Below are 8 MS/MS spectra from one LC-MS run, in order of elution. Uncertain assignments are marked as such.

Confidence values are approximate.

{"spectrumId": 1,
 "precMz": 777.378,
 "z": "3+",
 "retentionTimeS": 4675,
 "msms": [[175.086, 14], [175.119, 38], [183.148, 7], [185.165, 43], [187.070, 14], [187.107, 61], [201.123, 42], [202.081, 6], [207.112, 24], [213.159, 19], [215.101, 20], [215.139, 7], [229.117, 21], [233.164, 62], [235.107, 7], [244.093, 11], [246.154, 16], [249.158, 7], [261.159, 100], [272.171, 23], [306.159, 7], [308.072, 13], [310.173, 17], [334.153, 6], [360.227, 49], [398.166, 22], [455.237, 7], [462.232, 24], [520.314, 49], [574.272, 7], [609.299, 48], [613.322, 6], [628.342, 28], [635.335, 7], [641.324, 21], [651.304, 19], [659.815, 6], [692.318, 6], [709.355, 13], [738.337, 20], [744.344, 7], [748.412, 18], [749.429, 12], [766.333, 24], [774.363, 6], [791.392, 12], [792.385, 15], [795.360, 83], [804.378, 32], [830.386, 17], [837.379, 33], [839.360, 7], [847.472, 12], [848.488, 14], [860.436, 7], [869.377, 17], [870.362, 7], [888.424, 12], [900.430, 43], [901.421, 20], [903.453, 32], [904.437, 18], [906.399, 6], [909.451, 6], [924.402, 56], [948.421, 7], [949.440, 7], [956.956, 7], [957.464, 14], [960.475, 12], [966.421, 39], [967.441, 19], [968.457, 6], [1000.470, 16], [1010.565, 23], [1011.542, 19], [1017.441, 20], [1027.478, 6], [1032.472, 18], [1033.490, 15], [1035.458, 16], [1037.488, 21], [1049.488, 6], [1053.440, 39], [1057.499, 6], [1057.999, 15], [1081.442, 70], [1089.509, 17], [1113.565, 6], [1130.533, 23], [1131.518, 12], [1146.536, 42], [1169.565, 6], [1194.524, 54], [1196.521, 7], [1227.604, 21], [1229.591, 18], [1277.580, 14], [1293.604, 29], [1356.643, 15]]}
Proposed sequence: DVNSISENIENFGSIYENRK at M+2, 0.90
Elemental formula: C99H154N28O37; Monoisotopic mass: 2327.1030 Da; Residues whose order the peaks leave open: D1-V2, S6-E7, N8-I9, F12-G13, S14-I15, Y16-K20
Fragment ions: a2 = 187.107 | b2 = 215.101 | b4-H2O = 398.166 | y7^2 = 455.237 | y5-NH3 = 692.318 | y5 = 709.355 | y13^2 = 792.385 | y15^2 = 900.430 | y7 = 909.451 | y16^2 = 956.956 | y16^2+i = 957.464 | y17^2 = 1000.470 | y18^2 = 1057.499 | y18^2+i = 1057.999 | y9 = 1113.565 | y10 = 1227.604 | y11 = 1356.643

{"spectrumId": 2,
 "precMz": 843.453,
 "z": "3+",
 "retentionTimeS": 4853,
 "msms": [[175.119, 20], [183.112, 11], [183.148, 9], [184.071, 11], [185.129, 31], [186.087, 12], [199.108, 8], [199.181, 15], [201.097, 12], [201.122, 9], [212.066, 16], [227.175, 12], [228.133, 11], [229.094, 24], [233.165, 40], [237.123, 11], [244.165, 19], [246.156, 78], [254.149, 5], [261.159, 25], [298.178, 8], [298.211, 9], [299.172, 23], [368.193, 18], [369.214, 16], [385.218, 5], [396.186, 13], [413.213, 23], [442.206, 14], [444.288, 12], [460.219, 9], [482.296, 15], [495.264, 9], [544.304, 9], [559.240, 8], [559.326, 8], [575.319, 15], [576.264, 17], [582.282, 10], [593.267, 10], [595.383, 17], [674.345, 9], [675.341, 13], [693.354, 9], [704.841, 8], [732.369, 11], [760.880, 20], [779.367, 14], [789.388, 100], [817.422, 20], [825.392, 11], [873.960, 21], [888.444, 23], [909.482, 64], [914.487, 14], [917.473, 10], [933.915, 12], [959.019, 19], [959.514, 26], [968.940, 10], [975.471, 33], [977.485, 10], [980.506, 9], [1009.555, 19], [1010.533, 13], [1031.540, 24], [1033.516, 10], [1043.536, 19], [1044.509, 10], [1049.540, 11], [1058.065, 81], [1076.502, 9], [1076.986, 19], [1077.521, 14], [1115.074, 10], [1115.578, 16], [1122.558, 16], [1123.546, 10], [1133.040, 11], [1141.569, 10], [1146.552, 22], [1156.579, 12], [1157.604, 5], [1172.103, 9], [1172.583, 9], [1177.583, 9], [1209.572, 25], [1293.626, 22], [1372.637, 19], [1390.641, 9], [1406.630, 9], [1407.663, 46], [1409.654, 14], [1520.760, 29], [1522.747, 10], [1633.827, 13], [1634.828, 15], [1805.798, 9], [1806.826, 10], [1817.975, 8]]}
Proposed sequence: LANNPTVALLINFDNKPVTMDAR at M+1, 0.99
Elemental formula: C111H183N31O34S; Monoisotopic mass: 2526.3264 Da; Residues whose order the peaks leave open: L1-A2, P17-V18, T19-D21
Fragment ions: y1 = 175.119 | int(TV-H2O) = 183.112 | b2 = 185.129 | int(AN) = 186.087 | int(PT) = 199.108 | int(LL-CO) = 199.181 | int(NN-CO) = 201.097 | int(TV) = 201.122 | int(LL) = 227.175 | int(IN) = 228.133 | int(NN) = 229.094 | y2 = 246.156 | int(PTV) = 298.178 | int(ALL) = 298.211 | b3 = 299.172 | int(PTVA) = 369.214 | a4 = 385.218 | b4-NH3 = 396.186 | b4 = 413.213 | int(PTVAL) = 482.296 | y5 = 593.267 | int(PTVALL) = 595.383 | b7-NH3 = 693.354 | y13^2 = 760.880 | y7 = 789.388 | y14^2 = 817.422 | y15^2 = 873.960 | y16^2 = 909.482 | y8 = 917.473 | y17^2 = 959.019 | b18-NH3^2 = 959.514 | y18^2 = 1009.555 | y9 = 1031.540 | y19-NH3^2 = 1049.540 | y19^2 = 1058.065 | y20^2 = 1115.074 | y20^2+i = 1115.578 | y10 = 1146.552 | y21^2 = 1172.103 | y11 = 1293.626 | y12-NH3 = 1390.641 | y12 = 1407.663 | y13 = 1520.760 | y14 = 1633.827 | y14+i = 1634.828 | y16 = 1817.975

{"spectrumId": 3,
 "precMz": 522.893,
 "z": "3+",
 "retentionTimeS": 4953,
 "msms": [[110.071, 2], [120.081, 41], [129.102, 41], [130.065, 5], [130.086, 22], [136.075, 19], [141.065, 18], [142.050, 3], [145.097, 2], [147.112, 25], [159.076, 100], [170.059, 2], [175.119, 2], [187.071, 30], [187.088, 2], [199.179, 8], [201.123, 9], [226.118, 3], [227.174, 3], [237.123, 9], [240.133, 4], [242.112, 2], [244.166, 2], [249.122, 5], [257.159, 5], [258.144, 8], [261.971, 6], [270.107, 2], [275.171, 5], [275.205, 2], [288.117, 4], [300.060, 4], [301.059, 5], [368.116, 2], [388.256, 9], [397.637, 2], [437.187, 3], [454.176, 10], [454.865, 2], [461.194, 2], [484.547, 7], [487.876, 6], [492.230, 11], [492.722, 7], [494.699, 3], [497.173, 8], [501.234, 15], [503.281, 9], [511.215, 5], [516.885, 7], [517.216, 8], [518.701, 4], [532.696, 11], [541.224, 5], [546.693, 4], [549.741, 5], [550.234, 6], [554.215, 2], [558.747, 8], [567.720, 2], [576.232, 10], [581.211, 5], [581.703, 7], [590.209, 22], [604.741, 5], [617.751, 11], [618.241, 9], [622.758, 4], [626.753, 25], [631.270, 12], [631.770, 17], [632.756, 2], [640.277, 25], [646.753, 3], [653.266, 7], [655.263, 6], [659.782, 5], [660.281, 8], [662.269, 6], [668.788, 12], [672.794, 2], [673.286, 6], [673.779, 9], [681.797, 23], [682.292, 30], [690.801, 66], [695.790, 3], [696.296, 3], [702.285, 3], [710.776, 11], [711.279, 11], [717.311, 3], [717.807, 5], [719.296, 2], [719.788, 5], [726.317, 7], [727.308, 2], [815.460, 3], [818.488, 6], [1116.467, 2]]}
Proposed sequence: DATYDAFLEDLQK with a calcium ion in place of two protons (+37.947 Da); the site is not settled, 0.90
Fragment ions: immonium F = 120.081 | y1-H2O = 129.102 | y1-NH3 = 130.086 | immonium Y = 136.075 | y1 = 147.112 | a2 = 159.076 | b2 = 187.071 | y2-H2O = 257.159 | y2-NH3 = 258.144 | b3-H2O = 270.107 | y2 = 275.171 | b3 = 288.117 | y3 = 388.256 | y12^3 = 484.547 | y8-H2O^2 = 492.230 | y8-NH3^2 = 492.722 | y8^2 = 501.234 | y4 = 503.281 | parent-H2O^3 = 516.885 | parent-NH3^3 = 517.216 | y9-H2O^2 = 549.741 | y9-NH3^2 = 550.234 | y9^2 = 558.747 | y10-H2O^2 = 631.270 | y10-NH3^2 = 631.770 | y10^2 = 640.277 | y11-H2O^2 = 681.797 | y11-NH3^2 = 682.292 | y11^2 = 690.801 | y12-H2O^2 = 717.311 | y12-NH3^2 = 717.807 | y12^2 = 726.317

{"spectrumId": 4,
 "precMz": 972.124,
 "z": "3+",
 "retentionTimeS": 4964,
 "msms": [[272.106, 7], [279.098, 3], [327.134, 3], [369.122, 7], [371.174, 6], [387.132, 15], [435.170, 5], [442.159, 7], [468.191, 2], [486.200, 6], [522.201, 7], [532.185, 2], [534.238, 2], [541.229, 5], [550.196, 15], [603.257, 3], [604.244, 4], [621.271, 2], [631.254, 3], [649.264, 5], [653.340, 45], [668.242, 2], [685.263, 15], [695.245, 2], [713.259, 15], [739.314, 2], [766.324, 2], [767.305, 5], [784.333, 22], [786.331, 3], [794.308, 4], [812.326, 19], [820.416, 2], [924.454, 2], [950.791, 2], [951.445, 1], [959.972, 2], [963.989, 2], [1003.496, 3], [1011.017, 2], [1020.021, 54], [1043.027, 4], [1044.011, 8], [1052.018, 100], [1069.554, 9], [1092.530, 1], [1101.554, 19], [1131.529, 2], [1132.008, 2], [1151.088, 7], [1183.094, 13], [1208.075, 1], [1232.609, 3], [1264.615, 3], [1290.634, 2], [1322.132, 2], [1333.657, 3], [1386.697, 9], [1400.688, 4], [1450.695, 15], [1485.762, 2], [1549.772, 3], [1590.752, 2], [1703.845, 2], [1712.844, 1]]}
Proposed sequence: C(pyrocam)KDYYVPSALQLFSTSM(ox)RDPAFYR, 0.40; something unlisted, 0.60
Fragment ions: b2 = 272.106 | int(DY) = 279.098 | int(YY) = 327.134 | b3-H2O = 369.122 | b3 = 387.132 | int(DYY) = 442.159 | a4 = 522.201 | b4-H2O = 532.185 | int(DYYV) = 541.229 | b4 = 550.196 | y5 = 653.340 | a5 = 685.263 | b5-H2O = 695.245 | b5 = 713.259 | a6 = 784.333 | b6-H2O = 794.308 | b6 = 812.326 | y23^3 = 924.454 | parent-CH4SO^3 = 950.791 | y16^2 = 959.972 | y17^2 = 1003.496 | y18-CH4SO^2 = 1020.021 | y18^2 = 1052.018 | y19-CH4SO^2 = 1069.554 | y19^2 = 1101.554 | y20-CH4SO^2 = 1151.088 | y20^2 = 1183.094 | y21-CH4SO^2 = 1232.609 | y21^2 = 1264.615 | y22^2 = 1322.132

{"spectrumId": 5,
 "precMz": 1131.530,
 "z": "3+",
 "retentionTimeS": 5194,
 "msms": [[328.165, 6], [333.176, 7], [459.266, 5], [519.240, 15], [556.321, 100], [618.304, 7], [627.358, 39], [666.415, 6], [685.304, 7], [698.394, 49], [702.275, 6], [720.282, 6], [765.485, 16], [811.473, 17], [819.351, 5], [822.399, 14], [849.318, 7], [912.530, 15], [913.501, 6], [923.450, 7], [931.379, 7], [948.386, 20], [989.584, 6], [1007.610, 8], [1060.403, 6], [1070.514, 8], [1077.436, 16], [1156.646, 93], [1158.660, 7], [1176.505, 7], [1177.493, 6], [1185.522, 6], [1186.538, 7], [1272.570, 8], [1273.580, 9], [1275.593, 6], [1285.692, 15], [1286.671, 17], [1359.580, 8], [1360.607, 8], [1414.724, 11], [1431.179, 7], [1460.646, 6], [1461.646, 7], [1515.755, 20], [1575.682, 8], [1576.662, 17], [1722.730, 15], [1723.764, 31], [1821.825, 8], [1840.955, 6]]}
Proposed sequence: ENFEEAEVEVVDC(cam)PDLTEEPFTLAAPGLGGR at M+2, 0.99
Elemental formula: C147H224N36O54S; Monoisotopic mass: 3389.5609 Da; Residues whose order the peaks leave open: E1-A6, D12-C13, P14-L16, P20-F21, G27-R31
Fragment ions: y5 = 459.266 | y6 = 556.321 | y7 = 627.358 | int(PDLTEE) = 685.304 | y8 = 698.394 | b6-H2O = 702.275 | b6 = 720.282 | y9 = 811.473 | b7 = 849.318 | y10 = 912.530 | b8-NH3 = 931.379 | b8 = 948.386 | b9-NH3 = 1060.403 | b9 = 1077.436 | y12 = 1156.646 | b10 = 1176.505 | b11 = 1275.593 | y13 = 1285.692 | y14 = 1414.724 | y15 = 1515.755 | y18 = 1840.955

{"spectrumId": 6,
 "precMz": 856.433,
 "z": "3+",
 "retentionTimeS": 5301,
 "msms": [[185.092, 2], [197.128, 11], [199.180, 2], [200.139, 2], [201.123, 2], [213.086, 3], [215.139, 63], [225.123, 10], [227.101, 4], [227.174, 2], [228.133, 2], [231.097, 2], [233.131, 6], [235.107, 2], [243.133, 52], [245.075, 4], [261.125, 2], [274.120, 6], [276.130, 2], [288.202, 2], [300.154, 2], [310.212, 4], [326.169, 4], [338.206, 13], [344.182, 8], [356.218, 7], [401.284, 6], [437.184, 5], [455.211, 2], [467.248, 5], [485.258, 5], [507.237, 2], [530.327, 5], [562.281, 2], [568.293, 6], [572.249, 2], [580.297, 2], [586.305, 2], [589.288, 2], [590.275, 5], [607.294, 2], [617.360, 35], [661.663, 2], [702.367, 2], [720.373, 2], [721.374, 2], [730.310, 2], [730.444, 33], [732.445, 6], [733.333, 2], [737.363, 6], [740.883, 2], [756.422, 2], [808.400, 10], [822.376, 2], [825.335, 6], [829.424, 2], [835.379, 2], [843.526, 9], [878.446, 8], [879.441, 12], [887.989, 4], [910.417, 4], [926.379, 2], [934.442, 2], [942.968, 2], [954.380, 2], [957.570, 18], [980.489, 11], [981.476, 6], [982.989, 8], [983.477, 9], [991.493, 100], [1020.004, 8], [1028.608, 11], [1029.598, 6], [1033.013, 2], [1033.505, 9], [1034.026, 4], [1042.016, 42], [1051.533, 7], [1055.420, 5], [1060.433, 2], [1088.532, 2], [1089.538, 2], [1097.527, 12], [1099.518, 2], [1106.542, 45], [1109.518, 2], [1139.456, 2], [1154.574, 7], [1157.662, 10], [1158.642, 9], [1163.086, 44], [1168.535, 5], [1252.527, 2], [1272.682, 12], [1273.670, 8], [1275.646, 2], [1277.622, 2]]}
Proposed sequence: EIIETPEFQSVDEANLLSEIIR plus a sodium ion in place of a proton (+21.982 Da), site not determined, 0.90
Fragment ions: int(II-CO) = 199.180 | int(NL-CO) = 200.139 | int(LS) = 201.123 | int(ET-H2O) = 213.086 | a2 = 215.139 | b2-H2O = 225.123 | int(PE) = 227.101 | int(II) = 227.174 | int(NL) = 228.133 | int(ET) = 231.097 | b2 = 243.133 | y2 = 288.202 | int(IET-H2O) = 326.169 | b3-H2O = 338.206 | int(IET) = 344.182 | b3 = 356.218 | y3 = 401.284 | b4-H2O = 467.248 | b4 = 485.258 | y4 = 530.327 | b5-H2O = 568.293 | b5 = 586.305 | y5 = 617.360 | y6 = 730.444 | y13^2 = 740.883 | y7 = 843.526 | y15^2 = 878.446 | y16^2 = 942.968 | y8 = 957.570 | y17-NH3^2 = 982.989 | y17^2 = 991.493 | y9 = 1028.608 | y18-H2O^2 = 1033.013 | y18-NH3^2 = 1033.505 | y18^2 = 1042.016 | y19-H2O^2 = 1097.527 | y19^2 = 1106.542 | y20-NH3^2 = 1154.574 | y20^2 = 1163.086 | y11-NH3 = 1277.622

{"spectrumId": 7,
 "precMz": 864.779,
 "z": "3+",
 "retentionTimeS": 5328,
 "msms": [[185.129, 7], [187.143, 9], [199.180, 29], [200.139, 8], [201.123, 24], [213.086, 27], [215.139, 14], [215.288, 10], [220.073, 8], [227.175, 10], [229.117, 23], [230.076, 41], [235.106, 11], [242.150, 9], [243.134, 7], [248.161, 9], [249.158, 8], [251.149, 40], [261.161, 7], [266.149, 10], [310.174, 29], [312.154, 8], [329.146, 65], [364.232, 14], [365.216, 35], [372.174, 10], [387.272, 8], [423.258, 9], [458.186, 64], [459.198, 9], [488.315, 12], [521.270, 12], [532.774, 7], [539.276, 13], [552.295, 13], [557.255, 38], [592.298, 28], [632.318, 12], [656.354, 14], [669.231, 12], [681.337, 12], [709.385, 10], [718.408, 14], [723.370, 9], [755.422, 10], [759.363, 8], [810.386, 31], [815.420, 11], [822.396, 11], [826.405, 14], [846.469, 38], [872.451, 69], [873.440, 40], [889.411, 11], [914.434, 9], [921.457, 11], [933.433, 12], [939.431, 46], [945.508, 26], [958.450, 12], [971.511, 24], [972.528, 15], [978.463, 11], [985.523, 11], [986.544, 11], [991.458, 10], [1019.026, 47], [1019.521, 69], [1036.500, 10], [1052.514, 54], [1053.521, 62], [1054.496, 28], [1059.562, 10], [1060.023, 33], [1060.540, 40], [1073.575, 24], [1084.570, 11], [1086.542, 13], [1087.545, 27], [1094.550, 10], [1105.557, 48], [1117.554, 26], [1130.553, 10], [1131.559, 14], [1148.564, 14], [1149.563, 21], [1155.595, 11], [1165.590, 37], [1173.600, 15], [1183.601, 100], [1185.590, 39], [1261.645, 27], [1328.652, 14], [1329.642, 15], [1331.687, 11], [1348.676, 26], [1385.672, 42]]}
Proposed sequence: TLFAM(ox)PETAIGLFPDVGGTYFLSK at M+1, 0.90
Elemental formula: C122H183N25O35S; Monoisotopic mass: 2590.3029 Da; Residues whose order the peaks leave open: T1-L2, F3-A9, I10-G11, G18-K24
Fragment ions: a2 = 187.143 | b2 = 215.139 | y11^2 = 592.298 | y7 = 815.420 | y8 = 872.451 | b8-H2O = 889.411 | y9 = 971.511 | b9 = 978.463 | b11-CH4SO = 1084.570 | y10 = 1086.542 | y10+i = 1087.545 | b11-H2O = 1130.553 | b11-H2O+i = 1131.559 | b11 = 1148.564 | b11+i = 1149.563 | y11-H2O = 1165.590 | y11 = 1183.601 | b12 = 1261.645

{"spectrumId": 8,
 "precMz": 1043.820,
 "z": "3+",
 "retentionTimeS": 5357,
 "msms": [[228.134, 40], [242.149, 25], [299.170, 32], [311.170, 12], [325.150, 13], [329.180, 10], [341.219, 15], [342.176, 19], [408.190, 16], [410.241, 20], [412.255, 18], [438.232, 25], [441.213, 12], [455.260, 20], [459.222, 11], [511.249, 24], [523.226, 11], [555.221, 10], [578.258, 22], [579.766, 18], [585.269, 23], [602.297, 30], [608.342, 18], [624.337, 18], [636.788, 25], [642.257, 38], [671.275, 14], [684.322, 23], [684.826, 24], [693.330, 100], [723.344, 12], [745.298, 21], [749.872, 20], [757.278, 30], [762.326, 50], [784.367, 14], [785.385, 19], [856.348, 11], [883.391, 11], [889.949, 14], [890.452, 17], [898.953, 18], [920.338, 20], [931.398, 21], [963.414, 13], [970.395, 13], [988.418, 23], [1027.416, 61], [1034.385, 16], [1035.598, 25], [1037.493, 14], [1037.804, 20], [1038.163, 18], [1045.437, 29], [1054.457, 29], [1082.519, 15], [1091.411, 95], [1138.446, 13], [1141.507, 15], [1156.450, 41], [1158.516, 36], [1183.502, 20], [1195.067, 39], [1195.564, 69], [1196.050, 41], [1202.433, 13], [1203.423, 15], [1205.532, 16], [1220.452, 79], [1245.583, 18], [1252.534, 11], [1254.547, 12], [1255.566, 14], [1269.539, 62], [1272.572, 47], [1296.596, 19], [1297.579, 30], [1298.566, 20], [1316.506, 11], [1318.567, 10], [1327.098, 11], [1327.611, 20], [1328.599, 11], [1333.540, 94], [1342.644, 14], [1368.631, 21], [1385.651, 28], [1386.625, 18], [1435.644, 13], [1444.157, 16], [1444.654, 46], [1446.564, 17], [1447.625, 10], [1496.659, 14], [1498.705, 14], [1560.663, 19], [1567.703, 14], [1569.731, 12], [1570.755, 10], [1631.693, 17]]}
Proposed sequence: QVNIM(ox)C(cam)PEGLNILANIIEGNYDSM(diox)NMK, 0.50; QVNIM(ox)C(cam)PEGLNILANIIEGNYDSMNM(diox)K, 0.40
Same sequence; the site is what is uncertain.
Fragment ions (best match): b2 = 228.134 | int(LAN) = 299.170 | b3-NH3 = 325.150 | int(LNI) = 341.219 | b3 = 342.176 | int(NILA) = 412.255 | b4-NH3 = 438.232 | b4 = 455.260 | int(PEGLN) = 511.249 | y4 = 555.221 | b5-NH3 = 585.269 | b5 = 602.297 | int(PEGLNI) = 624.337 | y5 = 642.257 | b6-NH3 = 745.298 | y6 = 757.278 | b6 = 762.326 | y7 = 920.338 | b8-H2O = 970.395 | b8 = 988.418 | b9-H2O = 1027.416 | y8 = 1034.385 | parent-H2O^3 = 1037.804 | b9 = 1045.437 | y9 = 1091.411 | b10-NH3 = 1141.507 | b10 = 1158.516 | y10-H2O = 1202.433 | y10-NH3 = 1203.423 | y10 = 1220.452 | b11-H2O = 1254.547 | b11 = 1272.572 | y11-NH3 = 1316.506 | y11 = 1333.540 | b12-NH3 = 1368.631 | b12 = 1385.651 | y13 = 1560.663 | y14 = 1631.693

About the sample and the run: This sample is of Nasonia vitripennis origin. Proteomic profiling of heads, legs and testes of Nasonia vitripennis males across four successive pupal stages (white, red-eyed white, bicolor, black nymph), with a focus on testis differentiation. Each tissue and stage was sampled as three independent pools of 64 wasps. The protein sample was treated with trypsin for digestion. The mass spectrometer was Q Exactive HF.